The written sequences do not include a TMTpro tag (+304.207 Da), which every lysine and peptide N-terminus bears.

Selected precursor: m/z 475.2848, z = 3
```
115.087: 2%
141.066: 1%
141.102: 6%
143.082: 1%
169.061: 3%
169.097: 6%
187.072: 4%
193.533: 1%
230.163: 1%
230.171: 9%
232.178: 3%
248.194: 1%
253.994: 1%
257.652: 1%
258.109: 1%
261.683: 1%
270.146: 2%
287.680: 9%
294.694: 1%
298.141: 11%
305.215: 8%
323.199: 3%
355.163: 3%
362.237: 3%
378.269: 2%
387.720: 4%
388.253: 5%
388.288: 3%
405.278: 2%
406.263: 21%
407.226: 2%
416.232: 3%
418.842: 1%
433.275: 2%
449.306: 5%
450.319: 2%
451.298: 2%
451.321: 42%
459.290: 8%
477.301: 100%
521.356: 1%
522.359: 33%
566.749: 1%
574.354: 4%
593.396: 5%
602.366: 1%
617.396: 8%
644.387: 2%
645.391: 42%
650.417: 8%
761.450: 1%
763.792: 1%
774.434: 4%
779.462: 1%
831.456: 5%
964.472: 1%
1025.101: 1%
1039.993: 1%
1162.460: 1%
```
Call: TAPAEGAAK
Estimated probability: 99%
Molecular formula: C50[13C]14H108N12[15N]4O19
Calculated monoisotopic mass: 1422.8328 Da
Precursor error: -0.1 ppm
Matched intensity: 83%
Species: Mus musculus
Measured neutral mass: 1422.833 Da
Interpreted peaks: 477.301 (b2) | 645.391 (b4) | 451.321 (y1) | 522.359 (y2) | 406.263 (b1) | 298.141 (internal-PAE) | 305.215 (intact tag) | 459.290 (b2-H2O) | 650.417 (y4) | 617.396 (a4) | 169.097 (internal-AP) | 141.102 (internal-AP-CO) | 831.456 (b6) | 449.306 (a2) | 593.396 (y3) | 774.434 (b5) | 187.072 (internal-EG) | 574.354 (b3) | 169.061 (internal-EG-H2O) | 355.163 (internal-PAEG) | 115.087 (internal-AA-CO) | 378.269 (a1) | 258.109 (internal-AEG) | 261.683 (y2²⁺) | 761.450 (y5-H2O) | 779.462 (y5) | 143.082 (internal-AA)

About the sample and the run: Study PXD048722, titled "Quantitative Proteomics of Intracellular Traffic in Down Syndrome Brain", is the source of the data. The sample was sourced from Mus musculus. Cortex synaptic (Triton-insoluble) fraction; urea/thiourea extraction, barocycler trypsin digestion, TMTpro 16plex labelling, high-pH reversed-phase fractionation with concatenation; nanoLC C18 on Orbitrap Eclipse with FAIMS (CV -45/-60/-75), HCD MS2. The sample: strain: Ts65Dn x B6C3F1 offspring; material: cerebral cortex synaptic fraction; extract: Triton-insoluble synaptic fraction. The enzyme used for digestion was trypsin.